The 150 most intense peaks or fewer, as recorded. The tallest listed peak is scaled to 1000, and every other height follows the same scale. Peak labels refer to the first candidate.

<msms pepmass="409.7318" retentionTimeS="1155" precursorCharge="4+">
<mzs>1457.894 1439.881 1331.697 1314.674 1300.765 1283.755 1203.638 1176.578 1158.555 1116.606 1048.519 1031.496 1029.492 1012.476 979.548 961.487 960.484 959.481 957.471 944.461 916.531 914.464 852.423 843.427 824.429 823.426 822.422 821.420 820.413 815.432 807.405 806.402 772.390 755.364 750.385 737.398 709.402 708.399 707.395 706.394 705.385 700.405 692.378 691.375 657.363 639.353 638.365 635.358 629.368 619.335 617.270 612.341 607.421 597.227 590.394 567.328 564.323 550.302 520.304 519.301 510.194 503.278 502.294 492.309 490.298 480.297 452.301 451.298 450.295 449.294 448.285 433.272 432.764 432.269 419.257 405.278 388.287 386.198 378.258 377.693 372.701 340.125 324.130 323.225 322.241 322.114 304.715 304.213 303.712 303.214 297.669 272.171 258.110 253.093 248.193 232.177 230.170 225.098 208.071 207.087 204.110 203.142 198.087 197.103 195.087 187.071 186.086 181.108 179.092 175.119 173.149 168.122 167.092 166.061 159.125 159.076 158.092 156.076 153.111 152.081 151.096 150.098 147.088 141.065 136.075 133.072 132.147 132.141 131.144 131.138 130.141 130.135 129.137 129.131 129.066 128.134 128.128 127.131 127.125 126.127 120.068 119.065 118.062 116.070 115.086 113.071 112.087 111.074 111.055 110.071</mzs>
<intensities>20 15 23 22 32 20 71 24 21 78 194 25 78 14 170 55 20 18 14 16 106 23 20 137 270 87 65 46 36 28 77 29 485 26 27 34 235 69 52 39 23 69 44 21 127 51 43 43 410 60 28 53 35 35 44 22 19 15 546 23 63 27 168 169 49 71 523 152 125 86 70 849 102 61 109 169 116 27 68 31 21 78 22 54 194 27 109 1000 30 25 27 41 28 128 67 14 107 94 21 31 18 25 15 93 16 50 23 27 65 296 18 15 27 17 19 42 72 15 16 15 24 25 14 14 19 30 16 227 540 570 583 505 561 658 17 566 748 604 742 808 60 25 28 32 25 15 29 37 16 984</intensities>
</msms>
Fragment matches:
y1 175.119
y2 607.421
y2 2+ 304.213
y2 3+ 203.142
y5 916.531
b1 419.257
b2 490.298
b3 619.335
b6 914.464
b7 1029.492
y1-NH3 158.092
y2-NH3 590.394
imm(H) 110.071
imm(R-NH3) 112.087
reporter ion 126.127
reporter ion 127.125
reporter ion 127.131
reporter ion 128.128
reporter ion 128.134
reporter ion 129.131
reporter ion 129.137
reporter ion 130.135
reporter ion 130.141
reporter ion 131.138
reporter ion 131.144
reporter ion 132.141
reporter ion 132.147
imm(H) 13C 111.074
y2 2+ 13C 304.715
Assignment: [+304.2071]-NAETHGDK[+304.2071]R (99%)
Modified residues: a TMTpro tag on the N-terminus and a TMTpro tag on K8 | Bonds covered: 7 of 8 | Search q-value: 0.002 | Protein's organism: Mus musculus | Order not shown by the fragments: H5-G6

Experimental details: Source organism: Mus musculus. Sample conditions: material: chondrocytes; extract: total protein (unenriched); fraction: 10. Digest: trypsin. Recorded on Orbitrap Fusion Lumos.